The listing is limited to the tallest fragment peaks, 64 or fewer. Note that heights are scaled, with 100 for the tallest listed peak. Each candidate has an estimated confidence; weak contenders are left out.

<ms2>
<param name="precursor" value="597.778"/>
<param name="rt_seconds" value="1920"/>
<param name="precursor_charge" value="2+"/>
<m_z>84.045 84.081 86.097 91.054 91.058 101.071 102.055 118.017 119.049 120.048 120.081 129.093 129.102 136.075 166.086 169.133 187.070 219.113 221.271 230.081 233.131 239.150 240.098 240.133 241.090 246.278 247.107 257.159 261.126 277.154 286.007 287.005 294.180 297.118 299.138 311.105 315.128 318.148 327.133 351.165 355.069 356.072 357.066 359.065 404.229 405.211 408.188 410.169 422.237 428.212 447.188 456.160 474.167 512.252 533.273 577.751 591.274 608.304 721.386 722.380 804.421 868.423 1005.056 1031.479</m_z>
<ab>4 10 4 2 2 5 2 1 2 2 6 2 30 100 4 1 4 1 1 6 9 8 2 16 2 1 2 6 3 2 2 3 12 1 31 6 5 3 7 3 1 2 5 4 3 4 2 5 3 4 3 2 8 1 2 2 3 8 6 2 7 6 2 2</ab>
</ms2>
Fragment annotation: 166.086 (y1), 294.180 (y2), 422.237 (y3), 608.304 (y5), 721.386 (y6), 868.423 (y7), 1031.479 (y8), 327.133 (b2), 474.167 (b3), 277.154 (y2-17), 404.229 (y3-18), 405.211 (y3-17), 533.273 (y4-18), 591.274 (y5-17), 804.421 (y7-64), 410.169 (b3-64), 456.160 (b3-18), 299.138 (a2), 187.070 (GE internal), 233.131 (M[+15.9949]I-28 internal), 257.159 (QK internal), 261.126 (M[+15.9949]I internal), 297.118 (GEQ-18 internal), 311.105 (YM[+15.9949] internal), 315.128 (GEQ internal), 318.148 (M[+15.9949]IG internal), 428.212 (IGEQ internal), 447.188 (M[+15.9949]IGE internal), 84.045 (imm(E-18)), 84.081 (imm(K-17)), 86.097 (imm(L/I)), 101.071 (imm(Q)), 102.055 (imm(E)), 120.081 (imm(F)), 136.075 (imm(Y))
Assignment: YYM[+15.9949]IGEQKF
Reliability: 0.98
Also possible: none in contention
Molecular formula: C56H79N11O16S
Calculated monoisotopic mass: 1193.5427 Da
Bonds covered: 7 of 8
From protein: Nicotinamide N-methyltransferase (NNMT, P40261)
Protein positions: 203-211
Organism: Homo sapiens
Stretches of unproven order: G5-E6

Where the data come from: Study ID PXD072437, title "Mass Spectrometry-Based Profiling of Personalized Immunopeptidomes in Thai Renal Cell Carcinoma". The sample was obtained from Homo sapiens. Tissue pulverised and lysed; HLA class I complexes immunopurified with W6/32 antibody on Protein G; peptides eluted in 10% acetic acid; offline RP-HPLC into 11 pooled fractions; nano LC-MS/MS on Q Exactive, label-free. Sample conditions: material: kidney tumour tissue; clinical group: renal cell carcinoma; extract: HLA class I immunopeptides (W6/32 immunoprecipitation); fraction: 5. The peptides were measured without protease digestion. The peptides were measured on Q Exactive HF.